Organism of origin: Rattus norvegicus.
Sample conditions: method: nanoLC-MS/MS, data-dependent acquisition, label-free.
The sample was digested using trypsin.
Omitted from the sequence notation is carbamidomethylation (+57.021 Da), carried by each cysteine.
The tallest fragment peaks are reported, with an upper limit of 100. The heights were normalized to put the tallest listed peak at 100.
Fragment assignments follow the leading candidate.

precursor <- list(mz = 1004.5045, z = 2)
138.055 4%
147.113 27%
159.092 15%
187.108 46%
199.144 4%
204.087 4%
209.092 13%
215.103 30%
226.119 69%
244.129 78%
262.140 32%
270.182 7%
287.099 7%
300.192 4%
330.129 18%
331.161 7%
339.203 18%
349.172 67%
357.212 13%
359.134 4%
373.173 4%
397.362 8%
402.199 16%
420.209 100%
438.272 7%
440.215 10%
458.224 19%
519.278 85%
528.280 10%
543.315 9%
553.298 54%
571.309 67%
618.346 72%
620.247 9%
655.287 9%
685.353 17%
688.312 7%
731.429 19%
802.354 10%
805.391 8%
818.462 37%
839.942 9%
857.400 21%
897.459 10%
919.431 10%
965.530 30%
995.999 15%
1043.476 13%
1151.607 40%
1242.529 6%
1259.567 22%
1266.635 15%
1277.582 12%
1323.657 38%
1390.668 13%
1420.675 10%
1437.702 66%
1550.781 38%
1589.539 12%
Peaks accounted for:
  147.113 y1
  159.092 W immonium
  187.108 a2
  199.144 int(VV)
  215.103 b2
  244.129 y2-H2O
  262.140 y2
  270.182 int(VVA)
  287.099 int(NGD)
  300.192 int(SIV)
  330.129 b3
  331.161 y3-H2O
  349.172 y3
  357.212 int(DKL)
  359.134 int(GDW)
  373.173 int(VASD)
  402.199 y4-H2O
  420.209 y4
  440.215 b4-H2O
  458.224 b4
  519.278 y5
  543.315 a5
  553.298 b5-H2O
  571.309 b5
  618.346 y6
  685.353 b6
  731.429 y7
  818.462 y8
  839.942 y15 2+
  857.400 b8
  897.459 y16 2+
  965.530 y9
  995.999 p-NH3 2+
  1043.476 b9
  1151.607 y10
  1259.567 b11-H2O
  1266.635 y11
  1277.582 b11
  1323.657 y12
  1390.668 b12
  1420.675 y13-NH3
  1437.702 y13
  1550.781 y14
Sequence: DVDKLNGDWFSIVVASDK
Est. probability: 99%
Competing matches: none
Modifications: none
Chemical formula: C90H138N22O30
Precursor error: -0.2 ppm
Bonds covered: 16 of 17
Order not shown by the fragments: D1-V2